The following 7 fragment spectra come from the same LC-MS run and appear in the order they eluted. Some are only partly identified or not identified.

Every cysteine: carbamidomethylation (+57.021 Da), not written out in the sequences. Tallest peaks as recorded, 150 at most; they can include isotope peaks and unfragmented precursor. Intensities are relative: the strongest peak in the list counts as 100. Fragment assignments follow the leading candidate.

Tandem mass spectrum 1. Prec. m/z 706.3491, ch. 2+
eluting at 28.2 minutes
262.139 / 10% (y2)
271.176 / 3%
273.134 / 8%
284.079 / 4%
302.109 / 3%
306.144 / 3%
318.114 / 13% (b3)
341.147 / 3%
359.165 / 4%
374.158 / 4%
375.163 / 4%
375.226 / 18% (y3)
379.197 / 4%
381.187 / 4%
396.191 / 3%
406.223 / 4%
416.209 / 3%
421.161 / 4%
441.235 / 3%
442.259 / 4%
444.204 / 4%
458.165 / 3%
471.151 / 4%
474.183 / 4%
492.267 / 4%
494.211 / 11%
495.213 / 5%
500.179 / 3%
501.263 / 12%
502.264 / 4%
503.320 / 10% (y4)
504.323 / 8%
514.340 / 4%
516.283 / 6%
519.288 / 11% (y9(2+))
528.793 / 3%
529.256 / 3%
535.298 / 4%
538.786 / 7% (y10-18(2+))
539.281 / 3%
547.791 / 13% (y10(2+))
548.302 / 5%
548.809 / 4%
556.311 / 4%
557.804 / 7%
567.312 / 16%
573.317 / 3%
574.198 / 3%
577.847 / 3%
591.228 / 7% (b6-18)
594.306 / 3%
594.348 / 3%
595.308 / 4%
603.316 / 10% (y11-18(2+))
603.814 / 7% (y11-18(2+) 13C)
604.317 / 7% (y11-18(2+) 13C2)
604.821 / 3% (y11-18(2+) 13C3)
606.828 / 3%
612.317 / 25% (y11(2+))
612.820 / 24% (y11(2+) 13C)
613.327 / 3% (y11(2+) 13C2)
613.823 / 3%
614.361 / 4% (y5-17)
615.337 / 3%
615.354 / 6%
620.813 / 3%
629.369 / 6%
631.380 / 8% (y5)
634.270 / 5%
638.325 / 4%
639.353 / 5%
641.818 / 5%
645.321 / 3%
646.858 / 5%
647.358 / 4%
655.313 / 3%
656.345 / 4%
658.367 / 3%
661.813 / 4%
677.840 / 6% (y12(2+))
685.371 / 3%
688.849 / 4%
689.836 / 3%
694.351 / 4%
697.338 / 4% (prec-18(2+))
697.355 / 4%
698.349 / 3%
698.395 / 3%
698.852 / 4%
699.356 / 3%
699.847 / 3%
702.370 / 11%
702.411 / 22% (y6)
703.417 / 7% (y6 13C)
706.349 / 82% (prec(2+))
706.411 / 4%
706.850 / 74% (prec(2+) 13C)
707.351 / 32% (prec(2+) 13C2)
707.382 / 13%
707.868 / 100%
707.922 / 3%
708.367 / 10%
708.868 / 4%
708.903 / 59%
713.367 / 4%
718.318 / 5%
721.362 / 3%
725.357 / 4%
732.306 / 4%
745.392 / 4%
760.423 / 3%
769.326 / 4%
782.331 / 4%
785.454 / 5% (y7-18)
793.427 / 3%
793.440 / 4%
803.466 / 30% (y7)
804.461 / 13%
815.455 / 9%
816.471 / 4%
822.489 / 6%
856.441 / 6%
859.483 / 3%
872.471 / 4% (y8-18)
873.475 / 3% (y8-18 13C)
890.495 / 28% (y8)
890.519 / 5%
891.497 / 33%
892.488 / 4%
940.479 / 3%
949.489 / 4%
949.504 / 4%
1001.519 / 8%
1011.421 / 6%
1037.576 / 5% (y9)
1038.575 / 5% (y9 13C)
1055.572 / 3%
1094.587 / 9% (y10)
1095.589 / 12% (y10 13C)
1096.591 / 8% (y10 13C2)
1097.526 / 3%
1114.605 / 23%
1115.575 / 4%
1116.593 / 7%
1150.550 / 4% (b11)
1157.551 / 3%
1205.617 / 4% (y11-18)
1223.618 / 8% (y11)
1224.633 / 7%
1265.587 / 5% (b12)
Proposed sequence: GMEGFSTAQKLDK
Match confidence: 0.99
Modifications: none
Precursor error: +1.7 ppm

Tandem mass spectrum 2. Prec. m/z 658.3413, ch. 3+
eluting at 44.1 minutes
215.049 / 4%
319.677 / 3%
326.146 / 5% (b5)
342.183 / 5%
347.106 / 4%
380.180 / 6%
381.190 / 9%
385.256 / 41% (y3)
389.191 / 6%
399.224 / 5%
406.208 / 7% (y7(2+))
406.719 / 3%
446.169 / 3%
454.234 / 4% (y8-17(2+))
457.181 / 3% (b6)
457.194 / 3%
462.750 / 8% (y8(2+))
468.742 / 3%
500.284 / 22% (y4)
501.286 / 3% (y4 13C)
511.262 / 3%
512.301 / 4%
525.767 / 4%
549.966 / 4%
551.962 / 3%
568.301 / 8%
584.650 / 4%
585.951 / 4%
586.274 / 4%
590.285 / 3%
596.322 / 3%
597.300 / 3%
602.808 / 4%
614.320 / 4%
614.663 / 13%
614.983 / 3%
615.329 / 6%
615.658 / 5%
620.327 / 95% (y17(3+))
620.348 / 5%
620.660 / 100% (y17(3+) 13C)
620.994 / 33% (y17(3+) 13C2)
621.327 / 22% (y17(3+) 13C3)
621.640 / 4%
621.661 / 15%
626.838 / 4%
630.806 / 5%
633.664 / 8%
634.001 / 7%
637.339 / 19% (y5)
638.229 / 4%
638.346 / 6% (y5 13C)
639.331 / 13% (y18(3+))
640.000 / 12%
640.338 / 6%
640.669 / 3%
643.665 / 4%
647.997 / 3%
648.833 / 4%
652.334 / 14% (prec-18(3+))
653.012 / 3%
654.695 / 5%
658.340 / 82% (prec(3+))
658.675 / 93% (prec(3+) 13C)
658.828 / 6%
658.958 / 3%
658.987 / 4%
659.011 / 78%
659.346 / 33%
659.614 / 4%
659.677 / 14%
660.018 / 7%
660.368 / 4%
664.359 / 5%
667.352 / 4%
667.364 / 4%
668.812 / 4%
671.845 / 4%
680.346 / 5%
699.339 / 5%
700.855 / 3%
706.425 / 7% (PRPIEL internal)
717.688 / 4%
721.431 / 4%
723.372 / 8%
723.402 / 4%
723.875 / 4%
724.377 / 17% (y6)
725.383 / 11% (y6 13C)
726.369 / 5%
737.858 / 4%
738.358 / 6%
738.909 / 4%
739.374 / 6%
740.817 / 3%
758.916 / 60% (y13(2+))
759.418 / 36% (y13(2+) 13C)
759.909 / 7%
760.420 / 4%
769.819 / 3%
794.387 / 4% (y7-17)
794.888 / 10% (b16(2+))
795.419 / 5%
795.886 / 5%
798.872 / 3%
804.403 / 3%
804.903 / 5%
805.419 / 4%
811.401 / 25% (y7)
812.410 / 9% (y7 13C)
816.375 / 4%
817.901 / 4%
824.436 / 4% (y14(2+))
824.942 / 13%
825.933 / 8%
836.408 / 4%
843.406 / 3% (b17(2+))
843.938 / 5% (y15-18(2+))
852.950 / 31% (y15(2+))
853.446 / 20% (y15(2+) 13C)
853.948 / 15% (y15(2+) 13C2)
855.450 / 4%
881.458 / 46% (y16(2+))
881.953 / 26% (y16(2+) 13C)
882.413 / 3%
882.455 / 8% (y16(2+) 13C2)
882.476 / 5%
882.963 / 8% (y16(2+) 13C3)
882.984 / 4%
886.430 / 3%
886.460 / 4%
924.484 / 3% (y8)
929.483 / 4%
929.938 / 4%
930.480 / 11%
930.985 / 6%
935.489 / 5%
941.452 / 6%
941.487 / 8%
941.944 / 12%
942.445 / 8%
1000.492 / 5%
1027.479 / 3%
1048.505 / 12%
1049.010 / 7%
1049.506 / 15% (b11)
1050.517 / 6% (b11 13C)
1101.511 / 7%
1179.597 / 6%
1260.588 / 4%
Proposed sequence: GGPGGMPRPIELSSHDPLR
Match confidence: 0.99
Modifications: none
Precursor error: +3.6 ppm

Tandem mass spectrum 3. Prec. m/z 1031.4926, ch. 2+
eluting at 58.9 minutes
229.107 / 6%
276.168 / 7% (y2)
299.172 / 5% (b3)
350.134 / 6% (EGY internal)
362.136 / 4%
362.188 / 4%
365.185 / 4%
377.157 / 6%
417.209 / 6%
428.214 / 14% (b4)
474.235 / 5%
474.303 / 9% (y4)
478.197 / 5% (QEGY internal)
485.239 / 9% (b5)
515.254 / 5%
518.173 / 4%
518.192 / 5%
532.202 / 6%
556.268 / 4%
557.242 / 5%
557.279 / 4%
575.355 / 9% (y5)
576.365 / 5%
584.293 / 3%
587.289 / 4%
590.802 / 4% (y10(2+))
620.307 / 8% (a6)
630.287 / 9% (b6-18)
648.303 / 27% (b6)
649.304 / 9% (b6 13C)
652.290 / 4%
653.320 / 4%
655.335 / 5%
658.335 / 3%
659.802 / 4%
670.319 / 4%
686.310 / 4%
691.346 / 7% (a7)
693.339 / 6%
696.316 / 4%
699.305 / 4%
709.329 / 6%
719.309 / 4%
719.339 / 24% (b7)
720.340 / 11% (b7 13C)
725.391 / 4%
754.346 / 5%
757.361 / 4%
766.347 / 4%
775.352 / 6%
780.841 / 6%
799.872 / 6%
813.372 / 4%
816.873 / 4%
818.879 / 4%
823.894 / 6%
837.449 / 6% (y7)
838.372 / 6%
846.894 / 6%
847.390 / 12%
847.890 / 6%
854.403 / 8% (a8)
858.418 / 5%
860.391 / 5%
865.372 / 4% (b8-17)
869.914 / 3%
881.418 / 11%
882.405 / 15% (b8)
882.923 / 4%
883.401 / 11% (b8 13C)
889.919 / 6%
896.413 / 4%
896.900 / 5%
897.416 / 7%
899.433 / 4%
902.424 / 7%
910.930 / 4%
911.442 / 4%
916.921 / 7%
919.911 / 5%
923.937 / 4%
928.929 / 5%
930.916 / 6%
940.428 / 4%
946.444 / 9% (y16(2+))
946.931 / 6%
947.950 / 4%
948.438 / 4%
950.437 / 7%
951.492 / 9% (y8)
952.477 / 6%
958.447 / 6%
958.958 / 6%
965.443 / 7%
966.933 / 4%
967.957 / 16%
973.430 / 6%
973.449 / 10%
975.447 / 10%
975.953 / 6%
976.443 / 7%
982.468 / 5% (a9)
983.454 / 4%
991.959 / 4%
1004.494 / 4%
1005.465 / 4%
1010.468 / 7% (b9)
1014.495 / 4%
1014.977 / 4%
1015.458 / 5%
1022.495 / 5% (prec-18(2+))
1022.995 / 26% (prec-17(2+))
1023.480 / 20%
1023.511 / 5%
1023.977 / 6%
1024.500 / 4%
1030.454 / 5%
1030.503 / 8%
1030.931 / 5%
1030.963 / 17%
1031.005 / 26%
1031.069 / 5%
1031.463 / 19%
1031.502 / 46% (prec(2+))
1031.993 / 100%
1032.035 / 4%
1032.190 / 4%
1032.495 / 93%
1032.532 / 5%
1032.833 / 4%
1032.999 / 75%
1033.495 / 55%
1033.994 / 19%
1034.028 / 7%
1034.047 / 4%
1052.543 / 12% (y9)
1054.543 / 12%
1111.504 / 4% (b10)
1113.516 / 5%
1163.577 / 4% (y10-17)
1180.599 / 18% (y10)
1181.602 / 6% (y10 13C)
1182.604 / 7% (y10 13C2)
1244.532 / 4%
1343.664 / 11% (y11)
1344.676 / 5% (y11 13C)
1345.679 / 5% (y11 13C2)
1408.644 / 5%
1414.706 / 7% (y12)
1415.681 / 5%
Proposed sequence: GLQEGYAYQTNDFTVVTR
Match confidence: 0.80
Also possible: GIQEGYAYQTNDFTVVTR (prob. 0.20)
The I/L forms fit the peaks equally well.

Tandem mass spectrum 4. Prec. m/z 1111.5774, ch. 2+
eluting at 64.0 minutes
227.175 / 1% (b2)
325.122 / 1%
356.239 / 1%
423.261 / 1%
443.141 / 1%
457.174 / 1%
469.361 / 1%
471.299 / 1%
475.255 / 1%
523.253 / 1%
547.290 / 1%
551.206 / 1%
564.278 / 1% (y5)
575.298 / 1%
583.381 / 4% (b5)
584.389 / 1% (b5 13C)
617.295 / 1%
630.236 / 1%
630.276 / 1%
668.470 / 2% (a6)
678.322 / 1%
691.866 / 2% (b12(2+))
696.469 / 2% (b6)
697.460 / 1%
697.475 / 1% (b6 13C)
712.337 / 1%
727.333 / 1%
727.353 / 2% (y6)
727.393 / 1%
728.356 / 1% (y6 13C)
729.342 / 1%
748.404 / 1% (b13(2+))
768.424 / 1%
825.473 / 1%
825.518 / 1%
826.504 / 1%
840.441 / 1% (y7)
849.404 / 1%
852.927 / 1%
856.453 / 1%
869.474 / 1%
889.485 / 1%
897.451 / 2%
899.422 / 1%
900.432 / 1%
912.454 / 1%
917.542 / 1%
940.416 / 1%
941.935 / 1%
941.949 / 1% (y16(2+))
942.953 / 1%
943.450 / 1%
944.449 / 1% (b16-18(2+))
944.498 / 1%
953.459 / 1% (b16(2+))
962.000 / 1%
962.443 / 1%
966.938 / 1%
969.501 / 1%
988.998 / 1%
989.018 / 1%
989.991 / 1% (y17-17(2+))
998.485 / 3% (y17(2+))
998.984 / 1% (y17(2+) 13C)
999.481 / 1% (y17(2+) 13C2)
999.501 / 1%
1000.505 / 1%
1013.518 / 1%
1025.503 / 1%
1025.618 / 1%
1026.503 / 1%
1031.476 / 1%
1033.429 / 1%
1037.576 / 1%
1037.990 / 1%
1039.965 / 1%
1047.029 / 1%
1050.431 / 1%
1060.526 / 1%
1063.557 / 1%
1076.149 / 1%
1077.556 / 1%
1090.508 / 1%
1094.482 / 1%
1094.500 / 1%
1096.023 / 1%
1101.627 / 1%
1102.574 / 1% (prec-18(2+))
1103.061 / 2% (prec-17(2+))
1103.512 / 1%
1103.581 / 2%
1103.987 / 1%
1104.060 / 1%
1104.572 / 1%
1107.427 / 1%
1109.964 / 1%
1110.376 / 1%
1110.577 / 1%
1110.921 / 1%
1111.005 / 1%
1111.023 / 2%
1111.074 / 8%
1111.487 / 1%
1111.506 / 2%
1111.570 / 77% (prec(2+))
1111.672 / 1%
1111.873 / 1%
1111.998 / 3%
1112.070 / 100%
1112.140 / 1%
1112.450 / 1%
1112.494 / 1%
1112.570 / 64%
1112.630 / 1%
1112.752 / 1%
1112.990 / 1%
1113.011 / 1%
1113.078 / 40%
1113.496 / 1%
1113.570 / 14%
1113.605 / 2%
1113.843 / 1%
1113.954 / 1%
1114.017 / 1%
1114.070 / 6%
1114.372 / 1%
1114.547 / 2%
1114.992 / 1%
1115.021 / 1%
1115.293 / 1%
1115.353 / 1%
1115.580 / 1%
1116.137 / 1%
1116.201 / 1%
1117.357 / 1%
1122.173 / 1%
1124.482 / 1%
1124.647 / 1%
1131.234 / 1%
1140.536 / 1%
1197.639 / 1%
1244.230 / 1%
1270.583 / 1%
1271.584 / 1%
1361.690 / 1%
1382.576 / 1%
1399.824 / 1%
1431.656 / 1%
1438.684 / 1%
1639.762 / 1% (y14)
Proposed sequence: LIIKDINEEDQALYSCVAK
Match confidence: 0.90
Modifications: only the fixed ones
Precursor error: +4.6 ppm

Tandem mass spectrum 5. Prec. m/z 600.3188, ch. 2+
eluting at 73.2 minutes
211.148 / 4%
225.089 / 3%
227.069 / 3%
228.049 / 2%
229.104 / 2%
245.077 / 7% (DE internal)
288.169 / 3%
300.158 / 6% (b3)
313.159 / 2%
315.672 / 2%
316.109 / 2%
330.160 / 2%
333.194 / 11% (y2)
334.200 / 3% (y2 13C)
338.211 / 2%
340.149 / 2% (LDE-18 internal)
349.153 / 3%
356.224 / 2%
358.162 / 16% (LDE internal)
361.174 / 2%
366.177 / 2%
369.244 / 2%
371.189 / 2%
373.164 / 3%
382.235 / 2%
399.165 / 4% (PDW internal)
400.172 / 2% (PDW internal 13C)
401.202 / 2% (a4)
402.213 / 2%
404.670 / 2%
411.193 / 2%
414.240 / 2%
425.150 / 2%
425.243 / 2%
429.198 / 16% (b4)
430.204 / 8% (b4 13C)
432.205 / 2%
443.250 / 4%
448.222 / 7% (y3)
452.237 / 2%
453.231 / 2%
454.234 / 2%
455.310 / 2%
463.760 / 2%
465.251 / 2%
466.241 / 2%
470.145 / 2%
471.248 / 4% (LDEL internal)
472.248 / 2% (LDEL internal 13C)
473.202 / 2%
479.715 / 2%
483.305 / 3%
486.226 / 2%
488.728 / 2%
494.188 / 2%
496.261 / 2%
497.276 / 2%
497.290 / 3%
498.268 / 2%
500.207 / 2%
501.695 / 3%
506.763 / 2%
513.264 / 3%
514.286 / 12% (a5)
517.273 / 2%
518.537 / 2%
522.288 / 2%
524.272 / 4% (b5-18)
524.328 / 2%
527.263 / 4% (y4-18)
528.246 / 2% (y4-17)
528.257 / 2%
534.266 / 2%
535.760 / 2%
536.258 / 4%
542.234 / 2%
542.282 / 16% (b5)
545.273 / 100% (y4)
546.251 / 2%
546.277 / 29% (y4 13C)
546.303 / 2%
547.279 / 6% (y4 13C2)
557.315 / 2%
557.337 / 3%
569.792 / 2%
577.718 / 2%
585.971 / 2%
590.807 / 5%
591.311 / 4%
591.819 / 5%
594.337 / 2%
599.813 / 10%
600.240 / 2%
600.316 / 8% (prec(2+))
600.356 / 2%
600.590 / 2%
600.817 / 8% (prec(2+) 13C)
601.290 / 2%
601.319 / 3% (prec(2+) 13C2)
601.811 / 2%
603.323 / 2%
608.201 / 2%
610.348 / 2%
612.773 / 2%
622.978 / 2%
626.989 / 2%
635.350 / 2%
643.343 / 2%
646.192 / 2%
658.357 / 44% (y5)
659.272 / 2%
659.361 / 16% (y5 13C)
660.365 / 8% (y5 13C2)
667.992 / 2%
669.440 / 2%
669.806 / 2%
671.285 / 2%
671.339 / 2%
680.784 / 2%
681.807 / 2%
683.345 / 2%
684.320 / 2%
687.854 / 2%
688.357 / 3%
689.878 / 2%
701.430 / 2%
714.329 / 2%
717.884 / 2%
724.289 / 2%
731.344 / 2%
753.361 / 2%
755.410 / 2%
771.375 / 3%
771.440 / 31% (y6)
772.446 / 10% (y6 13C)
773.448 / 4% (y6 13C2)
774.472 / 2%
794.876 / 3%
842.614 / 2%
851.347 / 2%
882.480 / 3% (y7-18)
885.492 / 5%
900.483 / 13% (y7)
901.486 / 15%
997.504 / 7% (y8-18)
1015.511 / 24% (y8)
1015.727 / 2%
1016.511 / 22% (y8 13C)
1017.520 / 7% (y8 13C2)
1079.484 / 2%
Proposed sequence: ALDELIPDWK
Match confidence: 0.99
Modifications: none
Precursor error: -0.3 ppm

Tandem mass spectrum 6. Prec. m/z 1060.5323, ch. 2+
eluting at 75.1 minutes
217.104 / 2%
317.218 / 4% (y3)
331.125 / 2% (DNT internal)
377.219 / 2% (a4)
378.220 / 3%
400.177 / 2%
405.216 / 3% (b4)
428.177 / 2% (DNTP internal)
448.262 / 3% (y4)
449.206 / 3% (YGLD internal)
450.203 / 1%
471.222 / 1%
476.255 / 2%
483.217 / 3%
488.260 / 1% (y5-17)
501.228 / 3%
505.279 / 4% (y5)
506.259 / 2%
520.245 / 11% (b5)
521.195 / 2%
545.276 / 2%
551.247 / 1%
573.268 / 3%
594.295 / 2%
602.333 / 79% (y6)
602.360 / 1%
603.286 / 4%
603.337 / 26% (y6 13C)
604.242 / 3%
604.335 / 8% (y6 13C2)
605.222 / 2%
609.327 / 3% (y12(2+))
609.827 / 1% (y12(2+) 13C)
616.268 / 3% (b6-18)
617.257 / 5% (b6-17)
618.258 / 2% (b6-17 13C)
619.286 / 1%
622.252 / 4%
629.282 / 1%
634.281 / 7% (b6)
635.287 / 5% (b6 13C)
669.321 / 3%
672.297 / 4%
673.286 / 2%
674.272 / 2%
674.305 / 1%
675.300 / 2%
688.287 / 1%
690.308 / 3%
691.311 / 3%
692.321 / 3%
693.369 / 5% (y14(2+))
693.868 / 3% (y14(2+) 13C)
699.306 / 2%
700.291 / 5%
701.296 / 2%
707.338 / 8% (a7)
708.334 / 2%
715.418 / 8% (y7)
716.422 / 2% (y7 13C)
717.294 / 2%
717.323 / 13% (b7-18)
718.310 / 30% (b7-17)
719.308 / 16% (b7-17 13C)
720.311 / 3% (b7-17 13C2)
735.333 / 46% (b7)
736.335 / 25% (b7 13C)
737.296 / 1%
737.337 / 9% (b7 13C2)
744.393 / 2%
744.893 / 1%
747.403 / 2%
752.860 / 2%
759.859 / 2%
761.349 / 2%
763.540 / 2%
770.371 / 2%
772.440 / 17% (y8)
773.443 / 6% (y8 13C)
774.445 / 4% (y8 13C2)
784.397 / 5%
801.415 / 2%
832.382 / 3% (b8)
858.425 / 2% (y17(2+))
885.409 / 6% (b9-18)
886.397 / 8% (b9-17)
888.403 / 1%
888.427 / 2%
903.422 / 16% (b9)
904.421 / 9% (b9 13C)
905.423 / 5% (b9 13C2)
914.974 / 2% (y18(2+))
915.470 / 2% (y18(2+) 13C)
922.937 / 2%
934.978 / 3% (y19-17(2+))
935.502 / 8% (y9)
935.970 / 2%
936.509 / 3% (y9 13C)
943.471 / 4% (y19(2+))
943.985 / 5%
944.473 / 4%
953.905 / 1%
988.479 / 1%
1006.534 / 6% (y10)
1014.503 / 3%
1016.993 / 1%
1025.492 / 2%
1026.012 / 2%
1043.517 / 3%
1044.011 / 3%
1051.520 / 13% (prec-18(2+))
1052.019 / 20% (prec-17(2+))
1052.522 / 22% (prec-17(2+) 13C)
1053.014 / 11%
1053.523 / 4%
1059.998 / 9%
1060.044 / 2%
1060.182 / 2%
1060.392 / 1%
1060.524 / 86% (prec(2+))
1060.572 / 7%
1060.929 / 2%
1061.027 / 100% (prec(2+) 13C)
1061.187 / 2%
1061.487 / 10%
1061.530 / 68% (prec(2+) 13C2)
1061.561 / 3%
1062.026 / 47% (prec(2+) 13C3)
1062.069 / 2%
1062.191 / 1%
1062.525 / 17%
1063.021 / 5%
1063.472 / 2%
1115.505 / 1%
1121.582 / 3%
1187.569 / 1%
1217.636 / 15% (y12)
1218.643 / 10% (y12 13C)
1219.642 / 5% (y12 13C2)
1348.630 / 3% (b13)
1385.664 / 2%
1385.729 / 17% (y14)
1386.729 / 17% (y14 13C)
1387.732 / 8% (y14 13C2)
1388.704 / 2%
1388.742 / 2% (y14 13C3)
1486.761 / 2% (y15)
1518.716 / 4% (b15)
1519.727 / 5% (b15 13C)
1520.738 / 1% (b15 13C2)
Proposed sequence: AYGLDNTPAPNAYGLPGMLGK
Match confidence: 0.99
Modifications: none
Precursor error: +4.3 ppm

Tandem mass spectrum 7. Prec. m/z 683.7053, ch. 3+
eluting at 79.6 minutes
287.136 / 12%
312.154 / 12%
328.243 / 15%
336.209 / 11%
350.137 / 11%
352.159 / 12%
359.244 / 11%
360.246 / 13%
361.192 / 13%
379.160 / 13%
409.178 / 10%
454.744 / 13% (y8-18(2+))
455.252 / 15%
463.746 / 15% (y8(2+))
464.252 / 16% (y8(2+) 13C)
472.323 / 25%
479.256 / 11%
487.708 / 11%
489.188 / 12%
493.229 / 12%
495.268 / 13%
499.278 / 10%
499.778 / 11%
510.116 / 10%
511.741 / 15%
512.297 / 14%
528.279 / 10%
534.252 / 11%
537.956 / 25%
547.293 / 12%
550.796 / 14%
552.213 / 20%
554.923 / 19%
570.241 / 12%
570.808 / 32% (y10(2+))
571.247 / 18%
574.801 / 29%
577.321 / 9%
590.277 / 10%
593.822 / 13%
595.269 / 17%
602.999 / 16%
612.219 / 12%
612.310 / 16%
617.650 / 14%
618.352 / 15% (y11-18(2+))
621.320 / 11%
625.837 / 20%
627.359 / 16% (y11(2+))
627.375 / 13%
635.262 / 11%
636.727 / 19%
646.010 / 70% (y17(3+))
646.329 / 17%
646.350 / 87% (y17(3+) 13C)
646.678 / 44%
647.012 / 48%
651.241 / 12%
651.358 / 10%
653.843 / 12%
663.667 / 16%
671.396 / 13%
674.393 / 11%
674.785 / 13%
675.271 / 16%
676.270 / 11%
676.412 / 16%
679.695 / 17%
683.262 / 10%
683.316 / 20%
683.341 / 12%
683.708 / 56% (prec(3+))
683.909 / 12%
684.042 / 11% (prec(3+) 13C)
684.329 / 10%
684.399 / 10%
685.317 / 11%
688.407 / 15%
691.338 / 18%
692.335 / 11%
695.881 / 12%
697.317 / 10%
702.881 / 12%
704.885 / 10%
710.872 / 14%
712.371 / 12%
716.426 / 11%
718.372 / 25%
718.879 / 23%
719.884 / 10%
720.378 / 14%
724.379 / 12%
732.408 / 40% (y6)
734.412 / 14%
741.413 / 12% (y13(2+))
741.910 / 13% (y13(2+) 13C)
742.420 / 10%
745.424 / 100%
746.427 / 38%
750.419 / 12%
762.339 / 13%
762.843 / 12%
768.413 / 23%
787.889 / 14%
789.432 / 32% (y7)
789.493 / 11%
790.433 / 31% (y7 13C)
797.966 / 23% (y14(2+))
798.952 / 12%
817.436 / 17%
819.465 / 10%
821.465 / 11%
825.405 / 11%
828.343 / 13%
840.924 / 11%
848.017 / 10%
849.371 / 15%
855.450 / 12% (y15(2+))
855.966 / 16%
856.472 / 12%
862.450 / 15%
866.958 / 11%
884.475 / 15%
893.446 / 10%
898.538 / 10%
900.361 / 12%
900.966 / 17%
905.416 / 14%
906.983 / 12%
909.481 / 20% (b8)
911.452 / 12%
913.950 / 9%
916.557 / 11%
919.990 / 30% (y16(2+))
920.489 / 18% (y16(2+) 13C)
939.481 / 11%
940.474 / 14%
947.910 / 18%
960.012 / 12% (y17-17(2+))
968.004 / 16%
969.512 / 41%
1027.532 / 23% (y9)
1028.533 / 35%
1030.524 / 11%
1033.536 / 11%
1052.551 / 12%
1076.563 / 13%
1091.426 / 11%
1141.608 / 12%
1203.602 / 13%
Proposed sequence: IPEDIDLLLTHGPPYSIR
Match confidence: 0.99
Modifications: none
Precursor error: -0.1 ppm

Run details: Species: Adineta vaga. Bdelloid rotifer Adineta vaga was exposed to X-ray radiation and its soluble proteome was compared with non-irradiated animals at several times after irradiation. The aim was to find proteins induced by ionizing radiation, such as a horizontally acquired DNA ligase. Experimental condition: material: whole animal soluble protein extract. Peptides were generated by digestion with trypsin. The data come from timsTOF Pro.